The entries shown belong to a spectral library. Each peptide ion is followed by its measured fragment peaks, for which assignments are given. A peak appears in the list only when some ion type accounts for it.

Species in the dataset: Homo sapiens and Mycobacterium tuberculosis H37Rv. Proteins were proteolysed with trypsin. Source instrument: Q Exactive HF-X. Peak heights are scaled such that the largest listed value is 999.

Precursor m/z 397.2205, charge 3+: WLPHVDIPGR
MZ=110.071|INT=691 [imm(H)] MZ=159.091|INT=511 [imm(W)] MZ=175.119|INT=522 [y1] MZ=209.139|INT=173 [internal HV-CO] MZ=235.119|INT=856 [internal PH] MZ=237.134|INT=175 [internal HV] MZ=272.176|INT=481 [a2] MZ=312.166|INT=295 [y3-NH3]
MZ=329.193|INT=881 [y3] MZ=442.277|INT=803 [y4] MZ=445.745|INT=503 [y8(2+)] MZ=449.214|INT=206 [internal PHVD] MZ=557.305|INT=999 [y5] MZ=656.374|INT=715 [y6] MZ=793.432|INT=226 [y7]
Chance of being right: 99%

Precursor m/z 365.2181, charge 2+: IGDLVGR
MZ=112.087|INT=78 [imm(R-NH3)] MZ=143.118|INT=80 [a2] MZ=171.113|INT=120 [b2] MZ=175.119|INT=229 [y1] MZ=232.140|INT=82 [y2] MZ=286.140|INT=115 [b3] MZ=331.209|INT=178 [y3] MZ=444.294|INT=299 [y4]
MZ=559.320|INT=191 [y5] MZ=616.342|INT=999 [y6]
Chance of being right: 99%

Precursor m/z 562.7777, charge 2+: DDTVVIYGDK
MZ=129.102|INT=703 [y1-H2O] MZ=130.086|INT=216 [y1-NH3] MZ=136.076|INT=921 [imm(Y)] MZ=147.113|INT=543 [y1] MZ=203.066|INT=197 [a2] MZ=231.061|INT=230 [b2] MZ=314.098|INT=200 [b3-H2O] MZ=316.150|INT=999 [internal DTV]
MZ=319.161|INT=225 [y3] MZ=332.108|INT=277 [b3] MZ=482.224|INT=366 [y4] MZ=595.308|INT=338 [y5] MZ=694.375|INT=601 [y6] MZ=793.446|INT=224 [y7] MZ=894.492|INT=698 [y8]
Chance of being right: 99%